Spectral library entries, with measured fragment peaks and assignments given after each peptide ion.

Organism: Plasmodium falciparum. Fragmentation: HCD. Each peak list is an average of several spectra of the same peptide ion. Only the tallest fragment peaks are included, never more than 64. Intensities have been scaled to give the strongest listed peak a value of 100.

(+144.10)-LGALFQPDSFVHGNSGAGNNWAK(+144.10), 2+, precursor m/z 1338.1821
110.072	5	immonium H
145.109	19	whole tag
157.134	5	?
166.062	4	?
173.521	17	?
175.120	4	?
230.200	5	a1
251.151	4	?
258.196	13	b1
261.128	4	?
279.147	6	?
291.215	38	y1
315.217	5	b2
358.257	20	a3
362.252	20	y2
384.251	5	?
386.253	79	b3
389.195	4	?
407.206	5	?
424.501	5	?
424.532	6	?
471.341	19	a4
484.974	4	?
499.337	100	b4
520.289	8	?
548.333	15	y3
591.328	6	?
616.235	4	?
618.411	18	a5
646.406	51	b5
662.377	9	y4
663.433	23	?
675.356	4	?
710.842	4	?
722.423	8	?
746.472	10	a6
774.464	61	b6
776.416	4	y5
788.425	5	?
801.930	4	?
833.441	10	y6
901.795	4	?
904.484	6	y7
946.472	4	?
951.958	9	?
961.504	5	y8
986.547	12	b8
1006.973	4	y18-NH3++
1048.534	11	y9
1073.571	5	b9
1089.033	5	y19++
1144.571	5	y10-H2O
1163.566	4	?
1210.086	4	?
1219.586	20	y11
1220.616	11	?
1319.712	7	b11
1329.181	4	precursor-H2O++
1329.672	9	precursor-NH3++
1340.622	4	?
1356.659	11	y12
1421.720	4	?
1424.941	4	?
1971.991	4	?
Reliability: 99%

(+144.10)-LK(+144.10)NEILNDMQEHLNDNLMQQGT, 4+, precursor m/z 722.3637
110.072	65	immonium H
127.087	25	?
129.066	16	?
129.103	24	?
130.050	11	?
133.086	34	?
136.076	34	?
145.108	18	whole tag
157.098	16	?
159.077	45	y2-H2O
168.077	8	?
175.120	13	?
177.087	9	y2
183.113	12	?
200.140	17	int(LN-CO)
202.083	8	int(ND-CO)
212.103	10	?
226.083	9	int(NE-H2O)
228.135	21	int(LN)
228.183	12	?
229.094	13	?
230.078	16	int(ND)
239.115	15	?
240.099	21	?
244.094	9	int(NE)
257.125	10	int(QQ)
260.107	12	int(MQ)
269.125	9	?
270.109	43	?
287.135	28	y3-H2O
291.216	68	?
373.245	21	?
386.241	9	?
386.742	10	?
387.243	100	b4++
390.285	10	?
398.169	11	?
404.300	9	?
415.195	9	y4-H2O
429.788	17	?
443.785	52	b5++
480.222	8	int(HLND)
500.327	23	b6++
557.349	13	b7++
585.314	11	b12+++
594.266	10	?
614.863	58	b8++
618.374	10	?
644.436	9	b3
694.024	9	?
699.364	17	b15+++
699.698	27	b15+++ isotope
737.381	9	b16+++
744.413	13	b10++
773.481	26	b4
808.934	22	b11++
863.468	10	?
877.464	18	b12++
886.565	18	b5
999.648	9	b6
1048.542	11	b15++
1105.566	17	b16++
1106.063	28	b16++ isotope
1228.716	10	b8
Reliability: 99%

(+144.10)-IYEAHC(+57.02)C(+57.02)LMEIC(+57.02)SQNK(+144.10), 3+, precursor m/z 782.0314
110.071	79	immonium H
129.102	13	?
133.043	36	immonium C(cam)
136.076	20	immonium Y
139.050	6	?
143.103	6	?
145.108	61	whole tag
156.077	7	?
175.119	23	?
178.065	14	?
209.103	7	int(AH)
228.182	17	?
230.198	14	a1
244.093	6	?
246.127	8	int(C(+57.02)L-CO)
258.193	24	b1
261.090	9	int(ME)
274.122	8	int(C(+57.02)L)
291.215	88	y1
298.097	5	int(HC(+57.02))
301.198	6	?
321.069	12	int(C(+57.02)C(+57.02))
343.142	9	?
365.704	26	?
379.702	40	b5++
388.213	12	?
388.233	12	y2-NH3
404.299	7	?
405.258	59	y2
414.212	21	?
421.257	8	b2
434.153	12	int(C(+57.02)C(+57.02)L)
445.720	35	?
448.723	35	?
459.717	45	b6++
468.230	18	?
480.230	10	?
494.228	79	?
515.303	9	y3-H2O
516.290	30	y3-NH3
522.305	7	a3
525.735	69	?
533.316	15	y3
536.773	14	?
539.733	98	b7++
550.301	52	b3
550.770	38	?
582.277	44	?
596.275	62	b8++
603.322	10	b4-H2O
620.349	66	y4
621.338	100	b4
661.796	11	b9++
726.317	24	b10++
730.403	18	a5
758.396	26	b5
762.367	6	y5-H2O
763.353	15	y5-NH3
780.380	71	y5
893.464	31	y6
918.427	9	b6
1004.492	6	y7-H2O
1022.507	19	y7
1153.546	11	y8
Reliability: 99%

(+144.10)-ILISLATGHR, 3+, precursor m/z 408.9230
102.055	12	?
110.072	47	immonium H
129.103	19	?
130.066	7	?
130.087	6	?
136.076	22	?
145.109	45	whole tag
145.114	10	?
147.113	9	?
156.077	8	?
156.593	10	y2++
158.093	16	y1-NH3
159.092	22	?
167.094	8	int(GH-CO)
173.129	10	int(IS-CO)
175.109	6	?
175.120	71	y1
185.104	9	y3++
195.088	17	int(GH)
201.124	9	int(IS)
230.199	20	a1
235.628	11	y4++
242.115	7	?
244.166	7	?
246.157	6	?
246.194	7	?
252.099	8	?
252.147	10	?
256.146	7	?
258.195	52	b1
270.109	9	?
278.126	8	int(TGH-H2O)
291.216	100	?
295.154	12	y2-NH3
296.137	8	int(TGH)
312.179	14	y2
346.237	7	?
348.238	34	?
352.174	10	y3-NH3
369.201	42	y3
371.279	68	b2
374.167	6	?
375.165	21	?
386.253	7	?
392.191	10	?
404.301	20	?
426.221	6	?
444.258	7	?
453.221	8	y4-NH3
456.370	14	a3
462.221	6	?
467.190	7	?
470.249	74	y4
475.230	7	?
477.297	18	?
478.244	14	?
484.364	38	b3
503.224	26	?
523.276	15	y5-H2O
534.318	15	?
541.286	60	y5
553.386	71	b4-H2O
571.396	27	b4
666.469	8	b5-H2O
Reliability: 99%